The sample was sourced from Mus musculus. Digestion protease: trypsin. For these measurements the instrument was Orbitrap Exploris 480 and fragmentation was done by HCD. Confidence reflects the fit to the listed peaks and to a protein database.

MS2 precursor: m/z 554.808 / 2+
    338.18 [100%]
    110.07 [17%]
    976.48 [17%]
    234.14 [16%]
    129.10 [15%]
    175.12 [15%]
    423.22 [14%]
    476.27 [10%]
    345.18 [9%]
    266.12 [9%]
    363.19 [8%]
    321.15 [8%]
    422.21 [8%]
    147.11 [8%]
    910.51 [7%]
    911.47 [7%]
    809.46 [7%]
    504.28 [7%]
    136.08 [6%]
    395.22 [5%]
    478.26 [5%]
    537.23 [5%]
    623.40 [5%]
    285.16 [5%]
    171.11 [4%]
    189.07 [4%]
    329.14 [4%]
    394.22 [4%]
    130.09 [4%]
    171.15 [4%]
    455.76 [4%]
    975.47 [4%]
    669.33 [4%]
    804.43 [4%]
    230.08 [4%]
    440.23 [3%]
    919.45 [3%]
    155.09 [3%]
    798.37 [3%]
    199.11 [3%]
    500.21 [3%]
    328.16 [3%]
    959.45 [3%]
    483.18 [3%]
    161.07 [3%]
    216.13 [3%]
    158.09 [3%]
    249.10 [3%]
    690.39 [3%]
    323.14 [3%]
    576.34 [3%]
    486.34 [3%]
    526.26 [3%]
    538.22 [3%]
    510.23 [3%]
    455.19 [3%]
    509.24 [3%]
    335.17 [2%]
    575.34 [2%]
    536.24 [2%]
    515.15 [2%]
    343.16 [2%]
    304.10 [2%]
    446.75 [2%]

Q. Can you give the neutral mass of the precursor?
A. That works out to 1107.601 Da: (m/z − 1.00728) × 2.

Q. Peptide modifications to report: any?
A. No modification to report.

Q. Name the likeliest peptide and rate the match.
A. TPTGEHVVLR
Estimated confidence: near certain

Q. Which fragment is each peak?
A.
110.07 immonium H
158.09 y1-NH3
171.11 a2
175.12 y1
199.11 b2
446.75 y8-H2O++
455.76 y8++
486.34 y4
504.28 y9++
623.40 y5
809.46 y7
910.51 y8
Probably mixed in: MGDNNVIESK (2+), giving y1 147.11, b2 189.07, y2 234.14, b3 304.10, y3 363.19, y4 476.27, y5 575.34, y9 975.47